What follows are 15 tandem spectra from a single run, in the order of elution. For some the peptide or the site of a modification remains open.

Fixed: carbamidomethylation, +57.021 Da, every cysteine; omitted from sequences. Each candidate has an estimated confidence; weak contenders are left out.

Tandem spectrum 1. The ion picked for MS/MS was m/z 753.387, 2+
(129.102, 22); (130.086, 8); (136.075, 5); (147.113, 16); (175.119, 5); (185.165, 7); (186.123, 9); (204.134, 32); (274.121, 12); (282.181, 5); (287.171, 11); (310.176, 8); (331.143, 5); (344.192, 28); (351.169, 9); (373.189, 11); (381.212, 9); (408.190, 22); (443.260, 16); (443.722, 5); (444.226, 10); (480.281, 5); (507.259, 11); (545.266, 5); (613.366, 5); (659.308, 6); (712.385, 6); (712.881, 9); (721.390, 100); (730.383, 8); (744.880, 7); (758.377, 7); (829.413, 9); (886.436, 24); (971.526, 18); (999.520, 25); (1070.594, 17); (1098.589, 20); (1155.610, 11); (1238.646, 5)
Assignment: RASTENVAGIVGM(+15.99)GK [99%]
Bond coverage: 10 of 14
Measured neutral mass: 1504.759 Da
Residues whose order the peaks leave open: R1-E5
Labelled peaks: 129.102 is y1-H2O, 130.086 is y1-NH3, 147.113 is y1, 186.123 is y2-H2O, 204.134 is y2, 287.171 is y3-CH4SO, 344.192 is y4-CH4SO, 351.169 is y3, 408.190 is y4, 443.260 is y5-CH4SO, 443.722 is b9^2, 507.259 is y5, 545.266 is b5, 613.366 is y7-CH4SO, 659.308 is b6, 721.390 is parent-CH4SO^2, 730.383 is a7, 744.880 is parent-NH3^2, 758.377 is b7, 829.413 is b8, 886.436 is b9, 971.526 is a10, 999.520 is b10, 1070.594 is a11, 1098.589 is b11, 1155.610 is b12, 1238.646 is b13-CH4SO

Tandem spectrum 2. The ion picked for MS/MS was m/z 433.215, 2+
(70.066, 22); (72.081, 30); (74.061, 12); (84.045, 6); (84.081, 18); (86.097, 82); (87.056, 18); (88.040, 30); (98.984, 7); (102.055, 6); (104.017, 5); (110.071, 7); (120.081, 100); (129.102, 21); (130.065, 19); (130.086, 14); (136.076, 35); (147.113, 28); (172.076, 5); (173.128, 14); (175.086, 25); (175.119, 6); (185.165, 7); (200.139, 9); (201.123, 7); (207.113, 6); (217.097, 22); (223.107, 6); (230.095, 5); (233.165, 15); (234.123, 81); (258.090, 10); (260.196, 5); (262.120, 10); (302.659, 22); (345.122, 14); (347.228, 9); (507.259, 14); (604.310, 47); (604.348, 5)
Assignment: NFPCSLK [90%]
Bond coverage: 5 of 6
Measured neutral mass: 864.415 Da
Residues whose order the peaks leave open: N1-F2
Labelled peaks: 70.066 is immonium P, 84.081 is immonium K-NH3, 86.097 is immonium L/I, 87.056 is a1, 120.081 is immonium F, 129.102 is y1-H2O, 130.086 is y1-NH3, 147.113 is y1, 173.128 is int. SL-CO, 201.123 is int. SL, 230.095 is int. PC-CO, 234.123 is a2, 258.090 is int. PC, 260.196 is y2, 262.120 is b2, 302.659 is y5^2, 345.122 is int. PCS, 347.228 is y3, 507.259 is y4, 604.310 is y5

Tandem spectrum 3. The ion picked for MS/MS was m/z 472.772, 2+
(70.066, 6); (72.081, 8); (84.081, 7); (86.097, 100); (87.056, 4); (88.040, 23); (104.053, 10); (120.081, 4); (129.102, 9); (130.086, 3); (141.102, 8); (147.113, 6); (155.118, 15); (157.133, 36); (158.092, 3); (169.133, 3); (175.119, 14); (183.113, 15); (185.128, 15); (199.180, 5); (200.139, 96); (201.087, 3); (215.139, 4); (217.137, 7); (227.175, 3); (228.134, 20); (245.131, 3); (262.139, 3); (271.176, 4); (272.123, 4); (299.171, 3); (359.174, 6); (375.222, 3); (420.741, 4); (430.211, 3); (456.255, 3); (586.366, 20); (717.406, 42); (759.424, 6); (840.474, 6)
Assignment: unassigned
Measured neutral mass: 943.529 Da

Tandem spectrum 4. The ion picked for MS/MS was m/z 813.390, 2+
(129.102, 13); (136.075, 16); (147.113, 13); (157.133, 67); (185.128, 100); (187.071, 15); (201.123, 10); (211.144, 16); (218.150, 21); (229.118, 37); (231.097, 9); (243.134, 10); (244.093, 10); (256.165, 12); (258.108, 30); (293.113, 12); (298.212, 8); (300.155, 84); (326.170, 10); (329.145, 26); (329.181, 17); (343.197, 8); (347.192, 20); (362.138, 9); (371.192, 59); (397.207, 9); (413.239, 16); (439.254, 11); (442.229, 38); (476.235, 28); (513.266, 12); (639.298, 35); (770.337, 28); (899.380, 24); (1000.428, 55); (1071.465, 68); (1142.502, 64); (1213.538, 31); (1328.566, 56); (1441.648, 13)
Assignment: LAIDAAATEMYEEAK [99%]
Bond coverage: 13 of 14
Measured neutral mass: 1624.765 Da
Residues whose order the peaks leave open: L1-A2
Labelled peaks: 129.102 is y1-H2O, 136.075 is immonium Y, 147.113 is y1, 157.133 is a2, 185.128 is b2, 187.071 is int. DA, 201.123 is y2-NH3, 218.150 is y2, 229.118 is int. ID, 231.097 is int. TE, 258.108 is int. DAA, 293.113 is int. YE, 298.212 is b3, 300.155 is int. AID, 329.145 is int. DAAA, 329.181 is y3-H2O, 347.192 is y3, 362.138 is int. TEM, 371.192 is int. AIDA, 413.239 is b4, 476.235 is y4, 639.298 is y5, 770.337 is y6, 899.380 is y7, 1000.428 is y8, 1071.465 is y9, 1142.502 is y10, 1213.538 is y11, 1328.566 is y12, 1441.648 is y13

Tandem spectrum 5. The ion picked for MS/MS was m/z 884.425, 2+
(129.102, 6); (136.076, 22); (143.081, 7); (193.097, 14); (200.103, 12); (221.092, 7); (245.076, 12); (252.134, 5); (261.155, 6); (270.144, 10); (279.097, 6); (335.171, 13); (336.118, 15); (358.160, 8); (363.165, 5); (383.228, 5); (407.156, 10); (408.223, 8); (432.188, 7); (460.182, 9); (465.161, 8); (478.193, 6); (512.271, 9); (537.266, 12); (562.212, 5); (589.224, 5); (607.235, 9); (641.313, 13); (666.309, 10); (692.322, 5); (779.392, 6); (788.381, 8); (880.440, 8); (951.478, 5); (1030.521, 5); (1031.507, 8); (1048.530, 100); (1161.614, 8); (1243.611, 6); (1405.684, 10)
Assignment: unidentified
Measured neutral mass: 1766.835 Da

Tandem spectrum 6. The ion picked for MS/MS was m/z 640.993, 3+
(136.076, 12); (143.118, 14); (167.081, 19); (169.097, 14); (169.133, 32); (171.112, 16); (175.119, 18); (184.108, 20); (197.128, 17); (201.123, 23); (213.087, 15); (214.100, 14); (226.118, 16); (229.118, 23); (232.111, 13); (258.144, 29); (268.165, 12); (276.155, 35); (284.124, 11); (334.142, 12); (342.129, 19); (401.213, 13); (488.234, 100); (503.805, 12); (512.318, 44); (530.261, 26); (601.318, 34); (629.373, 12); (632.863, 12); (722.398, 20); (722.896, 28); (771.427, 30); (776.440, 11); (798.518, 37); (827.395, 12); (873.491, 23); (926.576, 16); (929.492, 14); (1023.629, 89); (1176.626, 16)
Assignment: no reliable match
Measured neutral mass: 1919.957 Da

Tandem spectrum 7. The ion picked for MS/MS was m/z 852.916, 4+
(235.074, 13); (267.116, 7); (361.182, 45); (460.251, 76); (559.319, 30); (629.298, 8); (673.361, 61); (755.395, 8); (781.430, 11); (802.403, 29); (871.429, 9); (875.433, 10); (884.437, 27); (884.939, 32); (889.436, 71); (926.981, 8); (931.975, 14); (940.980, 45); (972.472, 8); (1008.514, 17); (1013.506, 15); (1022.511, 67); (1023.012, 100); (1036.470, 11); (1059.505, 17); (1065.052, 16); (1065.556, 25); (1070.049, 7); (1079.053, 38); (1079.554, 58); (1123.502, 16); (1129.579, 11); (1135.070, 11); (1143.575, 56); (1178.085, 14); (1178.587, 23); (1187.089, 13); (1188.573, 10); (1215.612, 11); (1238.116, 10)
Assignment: EVVMGIRPENIRDEEIYLESM(+15.99)SENVVEGR [90%]
Bond coverage: 13 of 28
Measured neutral mass: 3407.635 Da
Residues whose order the peaks leave open: E1-D13, E27-R29
Labelled peaks: 235.074 is int. SM(+15.99), 361.182 is y3, 460.251 is y4, 559.319 is y5, 673.361 is y6, 755.395 is b13^2, 802.403 is y7, 871.429 is y8-H2O, 875.433 is b15-H2O^2, 884.437 is b15^2, 884.939 is b15^2 M+1, 889.436 is y8, 931.975 is b16-H2O^2, 940.980 is b16^2, 972.472 is y9-CH4SO, 1013.506 is b17-H2O^2, 1022.511 is b17^2, 1023.012 is b17^2 M+1, 1036.470 is y9, 1059.505 is y10-CH4SO, 1070.049 is b18-H2O^2, 1079.053 is b18^2, 1079.554 is b18^2 M+1, 1123.502 is y10, 1135.070 is b19-NH3^2, 1143.575 is b19^2, 1178.085 is b20-H2O^2, 1178.587 is b20-H2O^2 M+1, 1187.089 is b20^2

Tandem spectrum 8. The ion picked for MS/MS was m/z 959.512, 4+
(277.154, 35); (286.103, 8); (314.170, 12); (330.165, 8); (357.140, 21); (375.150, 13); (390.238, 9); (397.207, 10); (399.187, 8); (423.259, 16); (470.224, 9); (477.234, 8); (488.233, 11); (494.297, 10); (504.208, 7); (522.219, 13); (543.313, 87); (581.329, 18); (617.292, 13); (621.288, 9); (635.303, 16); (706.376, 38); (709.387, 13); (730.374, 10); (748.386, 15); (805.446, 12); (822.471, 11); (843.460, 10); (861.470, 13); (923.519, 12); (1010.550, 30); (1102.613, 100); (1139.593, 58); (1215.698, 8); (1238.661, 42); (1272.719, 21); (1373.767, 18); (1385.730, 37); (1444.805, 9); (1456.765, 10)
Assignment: unidentified
Measured neutral mass: 3834.019 Da

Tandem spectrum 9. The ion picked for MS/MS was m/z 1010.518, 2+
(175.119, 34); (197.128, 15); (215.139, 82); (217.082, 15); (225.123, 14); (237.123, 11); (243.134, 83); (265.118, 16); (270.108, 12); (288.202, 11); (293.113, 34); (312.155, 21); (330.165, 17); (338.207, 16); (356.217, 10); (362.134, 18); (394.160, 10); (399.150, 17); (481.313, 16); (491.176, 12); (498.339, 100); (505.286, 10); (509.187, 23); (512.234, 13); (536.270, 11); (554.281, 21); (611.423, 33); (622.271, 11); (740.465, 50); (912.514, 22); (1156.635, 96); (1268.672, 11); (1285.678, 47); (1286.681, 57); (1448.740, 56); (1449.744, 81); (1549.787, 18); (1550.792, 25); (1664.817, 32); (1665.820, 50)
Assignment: unknown
Measured neutral mass: 2019.021 Da

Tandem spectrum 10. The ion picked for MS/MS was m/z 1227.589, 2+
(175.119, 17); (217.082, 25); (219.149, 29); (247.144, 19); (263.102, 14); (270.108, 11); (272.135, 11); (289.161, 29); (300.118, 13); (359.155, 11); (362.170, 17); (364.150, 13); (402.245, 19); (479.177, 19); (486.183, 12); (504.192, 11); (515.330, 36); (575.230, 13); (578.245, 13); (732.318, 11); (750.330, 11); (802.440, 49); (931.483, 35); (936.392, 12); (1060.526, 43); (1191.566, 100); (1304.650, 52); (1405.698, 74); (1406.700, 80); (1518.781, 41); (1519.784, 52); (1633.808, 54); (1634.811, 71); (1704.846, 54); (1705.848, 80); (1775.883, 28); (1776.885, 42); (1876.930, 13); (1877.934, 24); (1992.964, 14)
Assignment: VFDTDTAADLTIMEEGTELINR [99%]
Bond coverage: 17 of 21
Measured neutral mass: 2453.163 Da
Residues whose order the peaks leave open: V1-F2, T4-D5, G16-E18
Labelled peaks: 175.119 is y1, 217.082 is int. DT, 219.149 is a2, 247.144 is b2, 263.102 is int. FD, 272.135 is y2-NH3, 289.161 is y2, 359.155 is int. DTAA, 362.170 is b3, 364.150 is int. FDT, 402.245 is y3, 479.177 is int. FDTD, 515.330 is y4, 578.245 is b5, 732.318 is b7-H2O, 750.330 is b7, 802.440 is y7, 931.483 is y8, 936.392 is b9, 1060.526 is y9, 1191.566 is y10, 1304.650 is y11, 1405.698 is y12, 1406.700 is y12 M+1, 1518.781 is y13, 1519.784 is y13 M+1, 1633.808 is y14, 1634.811 is y14 M+1, 1704.846 is y15, 1705.848 is y15 M+1, 1775.883 is y16, 1776.885 is y16 M+1, 1876.930 is y17, 1877.934 is y17 M+1

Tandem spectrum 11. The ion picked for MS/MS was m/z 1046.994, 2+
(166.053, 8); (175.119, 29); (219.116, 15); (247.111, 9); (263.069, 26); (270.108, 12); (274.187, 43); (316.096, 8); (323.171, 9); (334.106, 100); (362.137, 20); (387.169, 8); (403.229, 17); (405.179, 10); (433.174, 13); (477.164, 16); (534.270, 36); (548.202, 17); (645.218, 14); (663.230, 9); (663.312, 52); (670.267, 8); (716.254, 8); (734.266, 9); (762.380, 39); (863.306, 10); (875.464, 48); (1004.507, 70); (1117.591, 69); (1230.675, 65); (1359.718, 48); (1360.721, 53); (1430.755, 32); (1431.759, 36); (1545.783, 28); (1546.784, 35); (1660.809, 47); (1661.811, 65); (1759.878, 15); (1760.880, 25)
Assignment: unassigned
Measured neutral mass: 2091.973 Da

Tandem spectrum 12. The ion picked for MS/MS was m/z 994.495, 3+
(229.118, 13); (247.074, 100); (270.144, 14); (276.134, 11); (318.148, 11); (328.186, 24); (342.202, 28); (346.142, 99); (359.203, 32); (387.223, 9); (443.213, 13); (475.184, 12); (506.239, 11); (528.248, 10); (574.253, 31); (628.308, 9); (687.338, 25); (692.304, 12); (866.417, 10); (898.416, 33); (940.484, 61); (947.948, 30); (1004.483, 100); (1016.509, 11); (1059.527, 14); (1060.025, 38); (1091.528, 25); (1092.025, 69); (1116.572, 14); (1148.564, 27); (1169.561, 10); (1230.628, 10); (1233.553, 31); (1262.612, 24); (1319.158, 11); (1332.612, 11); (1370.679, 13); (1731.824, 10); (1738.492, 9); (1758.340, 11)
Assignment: MDVLDLLSSLVSFQTVNDPSKGEM(+15.99)PSR [99%]
Bond coverage: 14 of 26
Measured neutral mass: 2980.463 Da
Residues whose order the peaks leave open: M1-D2, L4-D5, S8-L10, S12-T15, N17-D18, P19-K21, P25-R27
Labelled peaks: 229.118 is int. LD, 247.074 is b2, 276.134 is int. FQ, 318.148 is y5^2, 328.186 is int. DVL, 342.202 is int. LDL, 346.142 is b3, 359.203 is y3, 387.223 is int. SSLV, 443.213 is int. DVLD, 506.239 is y4, 574.253 is b5, 628.308 is y6-CH4SO, 687.338 is b6, 692.304 is y6, 866.417 is y16-CH4SO^2, 898.416 is y16^2, 940.484 is y9-CH4SO, 947.948 is y17^2, 1004.483 is y9, 1059.527 is y20-CH4SO^2, 1091.528 is y20^2, 1169.561 is y11-CH4SO, 1233.553 is y11, 1332.612 is y12, 1731.824 is y16-CH4SO

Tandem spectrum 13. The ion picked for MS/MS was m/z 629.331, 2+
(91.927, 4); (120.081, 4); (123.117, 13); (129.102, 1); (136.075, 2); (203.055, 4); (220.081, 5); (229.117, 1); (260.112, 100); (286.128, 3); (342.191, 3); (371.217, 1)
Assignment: no peptide assigned
Measured neutral mass: 1256.647 Da

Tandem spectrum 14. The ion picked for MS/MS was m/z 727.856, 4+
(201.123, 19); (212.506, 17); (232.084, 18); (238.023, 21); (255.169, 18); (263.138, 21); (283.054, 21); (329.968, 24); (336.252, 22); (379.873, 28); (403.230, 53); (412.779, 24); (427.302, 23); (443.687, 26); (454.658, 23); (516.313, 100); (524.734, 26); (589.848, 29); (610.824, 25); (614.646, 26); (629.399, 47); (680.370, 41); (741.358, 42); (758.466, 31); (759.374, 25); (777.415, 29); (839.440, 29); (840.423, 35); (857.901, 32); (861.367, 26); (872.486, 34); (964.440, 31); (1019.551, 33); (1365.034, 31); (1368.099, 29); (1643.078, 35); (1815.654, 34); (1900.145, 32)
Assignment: no peptide assigned
Measured neutral mass: 2907.395 Da

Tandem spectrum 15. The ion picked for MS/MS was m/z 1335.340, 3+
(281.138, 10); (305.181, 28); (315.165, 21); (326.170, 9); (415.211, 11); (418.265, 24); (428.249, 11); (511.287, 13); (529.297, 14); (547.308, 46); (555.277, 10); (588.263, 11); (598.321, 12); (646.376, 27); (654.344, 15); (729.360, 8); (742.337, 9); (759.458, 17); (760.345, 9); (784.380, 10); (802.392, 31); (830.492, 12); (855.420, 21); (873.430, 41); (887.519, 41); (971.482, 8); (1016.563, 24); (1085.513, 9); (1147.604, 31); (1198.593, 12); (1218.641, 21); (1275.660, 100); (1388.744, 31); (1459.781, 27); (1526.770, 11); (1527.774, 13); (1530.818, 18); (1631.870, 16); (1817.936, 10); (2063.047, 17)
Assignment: not identified
Measured neutral mass: 4002.998 Da

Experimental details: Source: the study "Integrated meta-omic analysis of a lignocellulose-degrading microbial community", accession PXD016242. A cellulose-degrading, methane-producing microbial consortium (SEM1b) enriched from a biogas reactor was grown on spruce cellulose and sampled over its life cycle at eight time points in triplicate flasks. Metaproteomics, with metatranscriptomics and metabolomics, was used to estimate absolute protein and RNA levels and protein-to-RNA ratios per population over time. The sample: organism: SEM1b microbial consortium (Ruminiclostridium thermocellum, Coprothermobacter proteolyticus, Methanothermobacter thermautotrophicus and others); material: cells from culture; medium: spruce cellulose medium; time: 13 h. Proteolysis: trypsin. MS2 spectra: HCD, acquired on Q Exactive.